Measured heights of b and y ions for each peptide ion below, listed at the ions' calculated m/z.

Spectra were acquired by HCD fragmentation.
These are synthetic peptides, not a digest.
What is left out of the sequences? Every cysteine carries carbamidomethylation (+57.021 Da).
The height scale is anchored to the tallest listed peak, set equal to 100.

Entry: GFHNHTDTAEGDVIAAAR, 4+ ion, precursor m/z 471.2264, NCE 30
175.119 12 y1
194.619 2 y4++
246.156 7 y2
251.161 4 y5++
317.193 27 y3
342.156 2 b3
388.230 100 y4
405.170 2 b7++
455.694 8 b8++
456.199 5 b4
501.314 31 y5
537.283 3 y11++
555.734 18 b10++
584.244 10 b11++
593.258 2 b5
641.758 76 b12++
691.292 6 b13++
809.333 3 b7
910.380 2 b8
981.417 4 b9
1282.508 7 b12

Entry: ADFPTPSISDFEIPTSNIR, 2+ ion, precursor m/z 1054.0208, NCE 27
175.119 5 y1
187.071 2 b2
288.203 1 y2
334.140 11 b3
402.246 3 y3
431.193 5 b4
489.278 3 y4
532.240 11 b5
590.326 3 y5
629.293 1 b6
687.378 100 y6
716.325 1 b7
788.404 45 y14++
800.462 14 y7
829.409 5 b8
838.928 3 y15++
887.455 40 y16++
916.441 2 b9
929.505 10 y8
960.989 18 y17++
1076.573 12 y9
1191.600 8 y10
1278.632 30 y11
1307.579 4 b12
1391.717 6 y12
1420.663 7 b13
1478.749 4 y13
1575.801 37 y14
1676.849 4 y15
1773.902 3 y16

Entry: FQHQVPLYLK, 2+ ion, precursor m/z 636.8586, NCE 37
147.113 68 y1
260.197 47 y2
276.134 13 b2
320.664 1 b5++
369.190 12 b6++
413.193 43 b3
423.260 33 y3
425.732 3 b7++
499.295 29 y8++
536.344 6 y4
541.252 43 b4
633.397 100 y5
640.320 57 b5
732.465 30 y6
737.373 3 b6
850.457 17 b7
860.524 13 y7
997.583 18 y8
1013.520 9 b8